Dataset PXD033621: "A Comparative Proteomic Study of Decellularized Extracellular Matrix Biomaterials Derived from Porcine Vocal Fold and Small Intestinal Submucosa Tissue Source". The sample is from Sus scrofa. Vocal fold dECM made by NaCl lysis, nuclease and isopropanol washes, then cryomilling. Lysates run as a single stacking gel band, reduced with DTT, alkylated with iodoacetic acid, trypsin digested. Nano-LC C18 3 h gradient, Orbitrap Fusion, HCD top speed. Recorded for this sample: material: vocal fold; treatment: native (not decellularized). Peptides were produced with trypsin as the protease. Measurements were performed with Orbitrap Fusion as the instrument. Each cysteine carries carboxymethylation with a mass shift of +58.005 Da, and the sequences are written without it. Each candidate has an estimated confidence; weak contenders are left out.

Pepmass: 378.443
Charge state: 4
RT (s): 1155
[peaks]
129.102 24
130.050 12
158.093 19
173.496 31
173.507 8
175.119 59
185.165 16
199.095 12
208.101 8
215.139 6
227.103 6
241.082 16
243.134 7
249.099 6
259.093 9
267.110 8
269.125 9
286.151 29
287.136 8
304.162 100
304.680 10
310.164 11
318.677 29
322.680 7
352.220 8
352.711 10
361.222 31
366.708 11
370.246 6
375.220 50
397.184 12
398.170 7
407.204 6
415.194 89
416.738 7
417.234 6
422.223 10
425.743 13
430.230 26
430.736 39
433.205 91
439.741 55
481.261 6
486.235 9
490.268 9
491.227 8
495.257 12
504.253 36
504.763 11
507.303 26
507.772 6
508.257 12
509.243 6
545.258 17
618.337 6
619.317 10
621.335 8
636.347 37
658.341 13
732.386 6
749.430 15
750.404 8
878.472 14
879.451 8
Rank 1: KLQHELEEAEER (99%)
PTMs: none
Formula: C63H103N19O24
Bond coverage: 8 of 11
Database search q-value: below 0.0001
Stretches of unproven order: K1-Q3, E8-A9
Explained peaks: [(158.093, "y1-NH3"), (175.119, "y1"), (208.101, "y3-H2O 2+"), (215.139, "EL-CO internal"), (241.082, "EE-H2O internal"), (243.134, "EL internal"), (249.099, "HE-H2O internal"), (259.093, "EE internal"), (267.110, "HE internal"), (286.151, "y2-H2O"), (287.136, "y2-NH3"), (304.162, "y2"), (310.164, "b5-NH3 2+"), (318.677, "b5 2+"), (366.708, "b6-NH3 2+"), (370.246, "b3"), (375.220, "b6 2+"), (415.194, "y3-H2O"), (430.736, "b7-H2O 2+"), (433.205, "y3"), (439.741, "b7 2+"), (486.235, "y4-H2O"), (495.257, "b8-H2O 2+"), (504.253, "precursor 3+"), (507.303, "b4"), (618.337, "b5-H2O"), (619.317, "b5-NH3"), (636.347, "b5"), (749.430, "b6"), (878.472, "b7")]